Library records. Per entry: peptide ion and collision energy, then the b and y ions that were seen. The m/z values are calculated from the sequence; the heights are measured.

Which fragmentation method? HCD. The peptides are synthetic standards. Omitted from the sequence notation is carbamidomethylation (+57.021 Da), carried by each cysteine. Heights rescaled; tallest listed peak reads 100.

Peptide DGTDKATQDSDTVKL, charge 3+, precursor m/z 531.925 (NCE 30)
-----
132.1019 = 31.0 = y1
173.0557 = 38.0 = b2
260.1969 = 100.0 = y2
274.1034 = 15.0 = b3
331.6896 = 5.0 = y6++
359.2653 = 18.0 = y3
389.1303 = 4.0 = b4
409.1880 = 3.0 = b8++
453.2324 = 4.0 = y8++
460.3130 = 37.0 = y4
503.7562 = 3.0 = y9++
517.2253 = 5.0 = b5
575.3399 = 50.0 = y5
588.2624 = 23.0 = b6
603.3223 = 9.0 = y11++
618.2548 = 7.0 = b12++
660.8357 = 37.0 = y12++
662.3719 = 57.0 = y6
689.3101 = 31.0 = b7
711.3596 = 35.0 = y13++
739.8703 = 12.0 = y14++
777.3989 = 90.0 = y7
817.3687 = 9.0 = b8
905.4575 = 12.0 = y8
932.3956 = 10.0 = b9
1006.5051 = 8.0 = y9
1077.5422 = 6.0 = y10
-----

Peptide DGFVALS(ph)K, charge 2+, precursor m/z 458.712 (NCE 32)
-----
147.1128 = 27.0 = y1
173.0557 = 33.0 = b2
314.1112 = 14.0 = y2
320.1241 = 100.0 = b3
401.1989 = 4.0 = y7++
419.1925 = 7.0 = b4
427.1952 = 3.0 = y3
498.2323 = 46.0 = y4
597.3008 = 50.0 = y5
744.3691 = 6.0 = y6
-----

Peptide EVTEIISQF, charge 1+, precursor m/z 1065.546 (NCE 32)
-----
166.0863 = 1.0 = y1
229.1183 = 21.0 = b2
294.1448 = 24.0 = y2
330.1660 = 25.0 = b3
381.1768 = 8.0 = y3
459.2086 = 100.0 = b4
494.2609 = 2.0 = y4
572.2926 = 37.0 = b5
685.3767 = 4.0 = b6
-----

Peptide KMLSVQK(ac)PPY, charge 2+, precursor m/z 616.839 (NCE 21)
-----
260.1427 = 2.0 = b2
279.1339 = 16.0 = y2
373.2268 = 6.0 = b3
376.1867 = 100.0 = y3
429.2493 = 7.0 = b7++
460.2588 = 4.0 = b4
477.7757 = 9.0 = b8++
526.3021 = 4.0 = b9++
546.2922 = 12.0 = y4
559.3272 = 8.0 = b5
674.3508 = 6.0 = y5
687.3858 = 10.0 = b6
773.4192 = 2.0 = y6
857.4913 = 85.0 = b7
860.4512 = 4.0 = y7
954.5441 = 11.0 = b8
973.5353 = 2.0 = y8
-----

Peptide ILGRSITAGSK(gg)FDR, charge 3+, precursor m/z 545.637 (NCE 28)
-----
175.1190 = 8.0 = y1
227.1754 = 8.0 = b2
290.1459 = 5.0 = y2
340.1797 = 7.0 = y4++
371.2345 = 4.0 = b7++
383.6957 = 14.0 = y5++
406.7531 = 2.0 = b8++
412.2065 = 16.0 = y6++
435.2638 = 1.0 = b9++
437.2143 = 21.0 = y3
440.2980 = 1.0 = b4
447.7250 = 11.0 = y7++
498.2489 = 5.0 = y8++
599.8488 = 2.0 = b11++
640.4141 = 12.0 = b6
676.3575 = 8.0 = y11++
679.3522 = 11.0 = y4
704.8682 = 100.0 = y12++
730.8964 = 2.0 = b13++
741.4617 = 13.0 = b7
761.4102 = 94.0 = y13++
766.3842 = 13.0 = y5
812.4988 = 13.0 = b8
823.4057 = 31.0 = y6
869.5203 = 11.0 = b9
894.4428 = 18.0 = y7
956.5524 = 4.0 = b10
995.4905 = 6.0 = y8
-----

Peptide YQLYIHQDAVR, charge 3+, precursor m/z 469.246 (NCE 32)
-----
175.1190 = 32.0 = y1
274.1874 = 3.0 = y2
292.1292 = 29.0 = b2
345.2245 = 28.0 = y3
363.1881 = 100.0 = y6++
405.2133 = 10.0 = b3
419.7301 = 34.0 = y7++
460.2514 = 26.0 = y4
501.2618 = 23.0 = y8++
557.8038 = 30.0 = y9++
568.2766 = 2.0 = b4
588.3100 = 75.0 = y5
621.8331 = 1.0 = y10++
725.3689 = 78.0 = y6
838.4530 = 25.0 = y7
1001.5163 = 11.0 = y8
-----

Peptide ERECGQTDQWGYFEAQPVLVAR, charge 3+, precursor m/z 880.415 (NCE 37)
-----
175.1190 = 31.0 = y1
246.1561 = 14.0 = y2
286.1510 = 5.0 = b2
345.2245 = 9.0 = y3
458.3085 = 11.0 = y4
557.3770 = 8.0 = y5
575.2242 = 5.0 = b4
632.2457 = 6.0 = b5
645.7620 = 3.0 = b10++
654.4297 = 100.0 = y6
674.2728 = 16.0 = b11++
760.3043 = 16.0 = b6
782.4883 = 25.0 = y7
853.5254 = 54.0 = y8
861.3519 = 5.0 = b7
976.3789 = 49.0 = b8
982.5680 = 40.0 = y9
1004.4998 = 4.0 = y17++
1104.4375 = 31.0 = b9
1129.6365 = 42.0 = y10
1290.5167 = 4.0 = b10
1292.6997 = 10.0 = y11
1347.5382 = 18.0 = b11
1349.7212 = 20.0 = y12
1510.6016 = 6.0 = b12
1535.8005 = 4.0 = y13
-----

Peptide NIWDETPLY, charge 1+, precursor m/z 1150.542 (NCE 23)
-----
228.1343 = 6.0 = b2
392.2180 = 37.0 = y3
414.2136 = 11.0 = b3
493.2657 = 21.0 = y4
529.2405 = 8.0 = b4
622.3083 = 2.0 = y5
658.2831 = 18.0 = b5
737.3352 = 3.0 = y6
759.3308 = 100.0 = b6
856.3835 = 4.0 = b7
923.4146 = 12.0 = y7
969.4677 = 13.0 = b8
-----

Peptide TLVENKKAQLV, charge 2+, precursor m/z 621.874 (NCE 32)
-----
118.0863 = 5.0 = y1
215.1390 = 100.0 = b2
231.1703 = 15.0 = y2
314.2074 = 16.0 = b3
359.2289 = 2.0 = y3
400.7531 = 5.0 = y7++
442.7636 = 4.0 = b8++
443.2500 = 6.0 = b4
465.2744 = 10.0 = y8++
506.7929 = 7.0 = b9++
514.8086 = 49.0 = y9++
557.2930 = 2.0 = b5
558.3610 = 13.0 = y5
563.3350 = 6.0 = b10++
571.3506 = 16.0 = y10++
685.3879 = 2.0 = b6
686.4559 = 9.0 = y6
800.4988 = 24.0 = y7
813.4828 = 9.0 = b7
884.5200 = 6.0 = b8
929.5414 = 40.0 = y8
1012.5786 = 8.0 = b9
1028.6099 = 39.0 = y9
1141.6940 = 2.0 = y10
-----

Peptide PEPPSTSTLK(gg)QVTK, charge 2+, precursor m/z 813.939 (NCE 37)
-----
147.1128 = 30.0 = y1
227.1026 = 57.0 = b2
248.1605 = 50.0 = y2
347.2289 = 16.0 = y3
475.2875 = 29.0 = y4
652.3644 = 30.0 = y11++
700.8908 = 100.0 = y12++
717.4254 = 38.0 = y5
931.5571 = 20.0 = y7
1018.5891 = 32.0 = y8
1119.6368 = 22.0 = y9
1206.6688 = 36.0 = y10
1303.7216 = 47.0 = y11
1400.7744 = 15.0 = y12
-----